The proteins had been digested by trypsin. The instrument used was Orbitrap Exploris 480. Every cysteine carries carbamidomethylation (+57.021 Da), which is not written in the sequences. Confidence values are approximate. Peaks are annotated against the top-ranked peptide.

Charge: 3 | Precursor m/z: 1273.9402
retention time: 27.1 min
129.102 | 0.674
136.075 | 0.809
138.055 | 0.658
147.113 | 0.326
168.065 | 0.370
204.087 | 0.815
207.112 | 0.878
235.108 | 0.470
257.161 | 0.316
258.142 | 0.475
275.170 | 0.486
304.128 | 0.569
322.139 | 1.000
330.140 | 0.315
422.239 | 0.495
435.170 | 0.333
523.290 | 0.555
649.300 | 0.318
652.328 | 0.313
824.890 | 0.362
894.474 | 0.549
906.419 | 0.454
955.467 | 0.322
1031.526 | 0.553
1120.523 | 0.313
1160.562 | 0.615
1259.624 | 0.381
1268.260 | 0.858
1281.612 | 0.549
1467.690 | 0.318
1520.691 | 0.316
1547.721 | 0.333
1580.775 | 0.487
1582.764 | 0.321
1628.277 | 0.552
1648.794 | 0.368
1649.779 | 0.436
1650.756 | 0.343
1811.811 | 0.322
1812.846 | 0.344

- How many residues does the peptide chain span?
  Residues: 31.

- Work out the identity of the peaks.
    147.113 y1 +K
  275.170 y2 +Q
  422.239 y3 +F
  523.290 y4 +T
  652.328 y5 +E
  894.474 y7 +NK
  1031.526 y8 +H
  1160.562 y9 +E
  1259.624 y10 +V
  1547.721 y12 +CQ
  1648.794 y13 +T
  824.890 y13++
  1811.811 y14 +Y
  906.419 y14++
  1120.523 y18++
  235.108 b2 +AY
  322.139 b3 +S
  1281.612 b11
  1467.690 b12 +W
  1580.775 b13 +L
  955.467 b16++ +SQN
  1520.691 b25++
  129.102 y1-H2O
  257.161 y2-H2O
  258.142 y2-NH3
  304.128 b3-H2O
  435.170 b4-H2O
  649.300 b6-H2O
  1649.779 b14-H2O
  1650.756 b14-NH3
  207.112 a2
  1268.260 parent-NH3+++
  330.140 int SQN
  136.075 imm. Y

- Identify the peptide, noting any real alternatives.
  AYSMLTITERDWLSQNVYTCQVEHNKETFQK - 0.99

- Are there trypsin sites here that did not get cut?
  Missed after R10 and K26; count 2.

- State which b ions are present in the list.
  b2, b3, b11, b12, b13, b16 and b25.

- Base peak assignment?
  m/z 322.139: b3, the first 3 residues (AYS), charge 1+.